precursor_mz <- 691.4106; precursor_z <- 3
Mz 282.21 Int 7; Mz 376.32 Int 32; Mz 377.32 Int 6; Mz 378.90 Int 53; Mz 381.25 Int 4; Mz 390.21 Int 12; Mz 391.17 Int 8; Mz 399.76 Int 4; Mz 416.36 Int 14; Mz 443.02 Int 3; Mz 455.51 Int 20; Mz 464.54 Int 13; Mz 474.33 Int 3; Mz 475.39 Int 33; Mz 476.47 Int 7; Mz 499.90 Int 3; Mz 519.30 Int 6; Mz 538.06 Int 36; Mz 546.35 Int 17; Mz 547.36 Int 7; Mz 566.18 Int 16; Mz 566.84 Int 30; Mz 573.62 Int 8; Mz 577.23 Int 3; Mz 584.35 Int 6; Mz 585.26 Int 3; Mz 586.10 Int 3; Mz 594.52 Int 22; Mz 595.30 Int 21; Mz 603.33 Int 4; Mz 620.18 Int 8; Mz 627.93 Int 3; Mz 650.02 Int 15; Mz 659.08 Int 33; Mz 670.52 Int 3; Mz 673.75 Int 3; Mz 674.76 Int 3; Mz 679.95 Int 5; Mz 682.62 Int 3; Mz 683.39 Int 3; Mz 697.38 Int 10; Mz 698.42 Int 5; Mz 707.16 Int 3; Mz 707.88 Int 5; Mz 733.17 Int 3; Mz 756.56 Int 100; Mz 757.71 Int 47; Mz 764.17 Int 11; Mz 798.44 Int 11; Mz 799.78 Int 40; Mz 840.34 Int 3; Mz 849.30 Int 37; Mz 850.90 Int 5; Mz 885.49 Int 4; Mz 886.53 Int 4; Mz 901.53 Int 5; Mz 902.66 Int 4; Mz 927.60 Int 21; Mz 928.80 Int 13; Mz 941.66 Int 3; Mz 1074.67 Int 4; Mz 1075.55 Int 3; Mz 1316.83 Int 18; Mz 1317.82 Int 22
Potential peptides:
- [TMT6plex]-SVPALTEFGGQPLAVK[TMT6plex] [99%]
Mods: a TMT 6/10/11-plex tag on the N-terminus and a TMT 6/10/11-plex tag on K16
Chemical formula: C90[13C]8H160N20[15N]2O26
Calculated monoisotopic mass: 2071.2083 Da
Explained intensity: 70%
Bonds covered: 12 of 15
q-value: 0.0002
Protein: TBC1 domain family member 24 (PAPYR_4055, A0ABQ8UQJ2)
Location: 271-286
Organism: Paratrimastix pyriformis
Labelled peaks: 376.32 is y1, 377.32 is y1+i, 378.90 is y5^2, 416.36 is b2, 443.02 is y6^2, 464.54 is b7^2, 475.39 is y2, 476.47 is y2+i, 499.90 is y8^2, 538.06 is b8^2, 546.35 is y3, 547.36 is y3+i, 566.18 is b9^2, 573.62 is y9^2, 584.35 is b4, 650.02 is b11-18^2, 659.08 is b11^2, 697.38 is b5, 756.56 is y5, 757.71 is y5+i, 764.17 is b13^2, 798.44 is b6, 799.78 is b14^2, 849.30 is b15^2, 927.60 is b7, 941.66 is y7, 1074.67 is b8, 1075.55 is b8+i, 1316.83 is b11

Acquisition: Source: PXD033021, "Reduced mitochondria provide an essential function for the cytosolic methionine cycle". Sampled organism(s): Paratrimastix pyriformis. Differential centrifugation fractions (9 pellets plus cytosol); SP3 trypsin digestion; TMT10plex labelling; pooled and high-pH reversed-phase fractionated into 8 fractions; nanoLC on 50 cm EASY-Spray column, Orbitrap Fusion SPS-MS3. Conditions of this sample: material: cells; tmt channels: differential centrifugation subcellular fractions (LOPIT). Enzyme: trypsin. Mass spectrometer: Orbitrap Fusion. Fragmentation method: CID. MS2 resolution: low (0.5 m/z tolerance).